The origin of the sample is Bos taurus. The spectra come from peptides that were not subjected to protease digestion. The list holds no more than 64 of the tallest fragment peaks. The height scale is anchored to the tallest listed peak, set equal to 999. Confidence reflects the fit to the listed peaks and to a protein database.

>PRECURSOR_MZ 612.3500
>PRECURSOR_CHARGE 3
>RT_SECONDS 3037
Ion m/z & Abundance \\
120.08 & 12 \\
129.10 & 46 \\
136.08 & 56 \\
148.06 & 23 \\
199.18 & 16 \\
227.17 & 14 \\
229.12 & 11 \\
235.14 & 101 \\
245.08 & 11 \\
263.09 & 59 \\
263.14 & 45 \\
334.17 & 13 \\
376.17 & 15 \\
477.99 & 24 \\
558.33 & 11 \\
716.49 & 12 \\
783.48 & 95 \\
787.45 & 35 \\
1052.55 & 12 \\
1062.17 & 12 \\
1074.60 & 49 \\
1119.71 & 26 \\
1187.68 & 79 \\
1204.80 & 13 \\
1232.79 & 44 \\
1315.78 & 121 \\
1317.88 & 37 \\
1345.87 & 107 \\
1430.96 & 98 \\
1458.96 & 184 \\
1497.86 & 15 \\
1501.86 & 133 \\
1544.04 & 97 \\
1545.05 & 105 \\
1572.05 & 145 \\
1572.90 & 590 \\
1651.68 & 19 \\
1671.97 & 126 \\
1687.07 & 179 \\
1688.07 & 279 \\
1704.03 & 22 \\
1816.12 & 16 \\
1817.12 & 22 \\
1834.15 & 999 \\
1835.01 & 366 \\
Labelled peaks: 1572.90 = y14, 1501.86 = y13, 1671.97 = y15, 1315.78 = y12, 235.14 = a2, 783.48 = y7, 1187.68 = y11, 136.08 = imm(Y), 1074.60 = y10, 263.14 = b2, 334.17 = b3, 1052.55 = b9, 120.08 = imm(F), 558.33 = y5
Proposed peptide: YVAWKISGFPKNRVIG
P(correct): 99%
Not ruled out: none found
Bonds covered: 8 of 15 | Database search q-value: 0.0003 | Measured neutral mass: 1834.028 Da | Order not shown by the fragments: S7-F9, P10-K11, N12-G16